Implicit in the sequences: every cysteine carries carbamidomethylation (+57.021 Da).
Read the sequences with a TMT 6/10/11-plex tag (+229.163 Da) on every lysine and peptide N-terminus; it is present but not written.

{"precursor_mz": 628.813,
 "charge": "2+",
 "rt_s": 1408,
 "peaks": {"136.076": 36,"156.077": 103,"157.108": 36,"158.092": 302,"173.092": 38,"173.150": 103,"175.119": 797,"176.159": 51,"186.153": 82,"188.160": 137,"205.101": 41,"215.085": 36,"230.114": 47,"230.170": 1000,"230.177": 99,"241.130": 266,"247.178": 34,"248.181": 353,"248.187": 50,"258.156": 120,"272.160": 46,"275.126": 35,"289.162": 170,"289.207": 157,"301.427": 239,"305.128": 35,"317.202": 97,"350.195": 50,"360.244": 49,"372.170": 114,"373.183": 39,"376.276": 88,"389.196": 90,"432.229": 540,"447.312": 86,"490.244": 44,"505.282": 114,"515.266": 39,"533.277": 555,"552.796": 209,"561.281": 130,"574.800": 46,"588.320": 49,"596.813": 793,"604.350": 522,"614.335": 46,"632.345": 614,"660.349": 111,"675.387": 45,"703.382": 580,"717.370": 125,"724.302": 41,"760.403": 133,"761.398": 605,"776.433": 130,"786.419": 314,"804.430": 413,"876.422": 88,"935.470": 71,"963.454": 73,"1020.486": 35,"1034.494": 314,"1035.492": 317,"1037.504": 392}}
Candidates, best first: {"SDTVATMM(ox)R": "firm"}
PTMs: oxidation on M8
Explained intensity: 67%
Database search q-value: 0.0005
Taxon: Mus musculus
Neutral mass: 1255.611 Da
Fragment assignments: intact tag (230.170), y1 (175.119), precursor-CH4SO 2+ (596.813), b4 (632.345), y7-CH4SO (761.398), b5 (703.382), b3 (533.277), b2 (432.229), a4 (604.350), b6 (804.430), b6-H2O (786.419), y1-NH3 (158.092), a1 (289.207), y5-CH4SO (561.281), a6 (776.433), y2-CH4SO (258.156), a3 (505.282), y6-CH4SO (660.349), b1 (317.202), y3-CH4SO (389.196), y8-CH4SO (876.422), b7 (935.470), internal TVA (272.160), b4-H2O (614.335), a5 (675.387), y4-CH4SO (490.244), b3-H2O (515.266), y1-H2O (157.108), y2-NH3 (305.128)

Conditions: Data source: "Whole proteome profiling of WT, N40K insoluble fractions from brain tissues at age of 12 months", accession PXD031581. Organism: Mus musculus. The sample: run type: fraction series; material: hippocampus; time: 12 months of age; extract: RIPA-insoluble fraction (8 M urea, 2% SDS); tmt mix: wild type and N40K transgenic; fraction: 29. Peptides were produced with trypsin as the protease. MS2 spectra: HCD, acquired on Q Exactive HF.